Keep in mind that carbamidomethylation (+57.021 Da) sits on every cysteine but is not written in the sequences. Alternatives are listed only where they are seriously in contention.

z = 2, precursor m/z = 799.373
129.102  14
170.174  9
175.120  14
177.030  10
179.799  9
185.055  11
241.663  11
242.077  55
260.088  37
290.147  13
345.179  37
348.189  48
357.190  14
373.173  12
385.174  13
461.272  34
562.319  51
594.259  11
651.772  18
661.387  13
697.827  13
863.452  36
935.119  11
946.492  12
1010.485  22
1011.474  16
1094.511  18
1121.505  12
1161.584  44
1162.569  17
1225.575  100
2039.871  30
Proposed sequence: DSGISQM(+15.99)SDVTLSNK
Match probability: 99%
Elemental formula: C63H108N18O28S; Calculated mass: 1596.7301 Da; Matched intensity: 70%; Measured neutral mass: 1596.731 Da; Order not fixed by the main ion series: D1-G3, S5-Q6, S8-D9, S13-K15
Peak labels:
y1-H2O 129.10
b2-H2O 185.06
b3-H2O 242.08
b3 260.09
a4 345.18
y3 348.19
b4 373.17
y4 461.27
y5 562.32
y6 661.39
y8 863.45
y9-CH4SO 946.49
y9 1010.49
y10-NH3 1121.51
y11-CH4SO 1161.58
y11 1225.58

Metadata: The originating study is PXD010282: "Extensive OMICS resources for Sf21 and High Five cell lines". The study's record names Spodoptera frugiperda and Trichoplusia ni. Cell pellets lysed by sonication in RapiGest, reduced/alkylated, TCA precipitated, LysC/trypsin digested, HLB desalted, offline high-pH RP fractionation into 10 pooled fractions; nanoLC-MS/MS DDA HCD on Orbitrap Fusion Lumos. Sample details: strain: High Five; material: cells; extract: tryptic peptides, high pH reversed-phase prefractionated; method: MaxQuant Andromeda peak list, HCD FTMS. Protein cleavage by trypsin. These are deconvoluted peaks, so an ion of higher charge, the precursor included, can appear at its 1+ m/z.